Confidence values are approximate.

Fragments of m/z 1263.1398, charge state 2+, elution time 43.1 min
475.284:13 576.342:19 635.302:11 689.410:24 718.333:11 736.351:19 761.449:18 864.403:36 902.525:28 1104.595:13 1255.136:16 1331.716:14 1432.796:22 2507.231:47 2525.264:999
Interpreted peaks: 475.284 is y4; 576.342 is y5 +T; 689.410 is y6 +L; 902.525 is y9 +AAA; 1104.595 is y11 +SD; 1331.716 is y14 +GGL; 635.302 is b6; 736.351 is b7 +T; 864.403 is b8 +Q; 718.333 is b7-H2O; 2525.264 is precursor
Best match: TLDAYATQTQTGGLSDAAALTNTLK
Confidence in the match: highly likely, 90%
PTMs: none | Molecular formula: C107H177N29O41 | Calculated monoisotopic mass: 2524.2657 Da | Intensity explained: 92% | Cleavages seen: 9 of 24 | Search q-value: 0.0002 | Order taken from the database: T1-A6, T9-T11, G12-L14, S15-D16, N22-K25

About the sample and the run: Organism(s): Caulobacter vibrioides NA1000. Recorded for this sample: strain: NA1000; medium: PYE. Proteolysis was carried out with trypsin. MS used: timsTOF Pro.